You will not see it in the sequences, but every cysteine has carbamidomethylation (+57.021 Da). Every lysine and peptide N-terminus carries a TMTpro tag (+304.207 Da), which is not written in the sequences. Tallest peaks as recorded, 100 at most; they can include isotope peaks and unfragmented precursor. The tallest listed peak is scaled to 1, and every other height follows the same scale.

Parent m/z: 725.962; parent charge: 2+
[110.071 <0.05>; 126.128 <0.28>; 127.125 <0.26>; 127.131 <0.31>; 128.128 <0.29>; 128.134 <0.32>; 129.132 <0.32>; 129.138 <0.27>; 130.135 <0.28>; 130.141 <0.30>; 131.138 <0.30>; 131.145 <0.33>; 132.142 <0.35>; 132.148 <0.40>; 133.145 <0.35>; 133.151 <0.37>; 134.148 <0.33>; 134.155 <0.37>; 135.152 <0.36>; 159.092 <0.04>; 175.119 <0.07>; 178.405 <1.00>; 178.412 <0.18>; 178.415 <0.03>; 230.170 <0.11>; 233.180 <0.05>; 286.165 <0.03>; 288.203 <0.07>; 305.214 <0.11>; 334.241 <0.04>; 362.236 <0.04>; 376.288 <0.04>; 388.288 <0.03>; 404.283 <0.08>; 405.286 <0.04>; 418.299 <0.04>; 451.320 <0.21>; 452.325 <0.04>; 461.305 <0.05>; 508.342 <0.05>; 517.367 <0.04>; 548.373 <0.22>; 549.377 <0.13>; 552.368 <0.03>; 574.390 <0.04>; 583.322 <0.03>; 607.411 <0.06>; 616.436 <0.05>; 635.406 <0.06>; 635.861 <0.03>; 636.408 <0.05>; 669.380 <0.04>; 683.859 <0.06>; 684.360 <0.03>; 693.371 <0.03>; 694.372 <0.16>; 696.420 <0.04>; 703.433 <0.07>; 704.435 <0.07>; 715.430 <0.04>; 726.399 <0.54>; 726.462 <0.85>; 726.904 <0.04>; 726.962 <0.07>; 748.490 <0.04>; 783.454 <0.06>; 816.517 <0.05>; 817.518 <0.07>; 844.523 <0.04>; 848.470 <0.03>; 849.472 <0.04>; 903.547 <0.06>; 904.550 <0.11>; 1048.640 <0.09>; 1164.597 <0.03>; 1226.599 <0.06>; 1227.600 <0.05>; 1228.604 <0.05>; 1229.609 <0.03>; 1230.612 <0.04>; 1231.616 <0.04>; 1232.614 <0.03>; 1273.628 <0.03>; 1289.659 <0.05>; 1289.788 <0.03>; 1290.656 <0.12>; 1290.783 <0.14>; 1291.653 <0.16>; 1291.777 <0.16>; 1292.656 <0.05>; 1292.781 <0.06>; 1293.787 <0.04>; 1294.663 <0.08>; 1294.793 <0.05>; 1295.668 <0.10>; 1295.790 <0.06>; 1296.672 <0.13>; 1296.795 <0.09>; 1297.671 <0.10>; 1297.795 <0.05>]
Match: VGLELSPK (confidence 99%)
Share of listed intensity explained: 52%
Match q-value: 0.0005
Protein match: N-lysine methyltransferase SETD6 (SETD6, Q8TBK2)
Protein's organism: Homo sapiens
Peak assignments:
* 126.128 = tag reporter
* 127.125 = tag reporter
* 127.131 = tag reporter
* 128.128 = tag reporter
* 128.134 = tag reporter
* 129.132 = tag reporter
* 129.138 = tag reporter
* 130.135 = tag reporter
* 130.141 = tag reporter
* 131.138 = tag reporter
* 131.145 = tag reporter
* 132.142 = tag reporter
* 132.148 = tag reporter
* 133.145 = tag reporter
* 133.151 = tag reporter
* 134.148 = tag reporter
* 134.155 = tag reporter
* 135.152 = tag reporter
* 305.214 = tag ion
* 376.288 = a1
* 404.283 = b1
* 405.286 = b1 iso1
* 451.320 = y1
* 452.325 = y1 iso1
* 461.305 = b2
* 548.373 = y2
* 549.377 = y2 iso1
* 574.390 = b3
* 635.406 = y3
* 703.433 = b4
* 748.490 = y4
* 816.517 = b5
* 903.547 = b6

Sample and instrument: This sample is of Homo sapiens origin. enzyme=trypsin. Spectra from Orbitrap Fusion Lumos, fragmentation method HCD.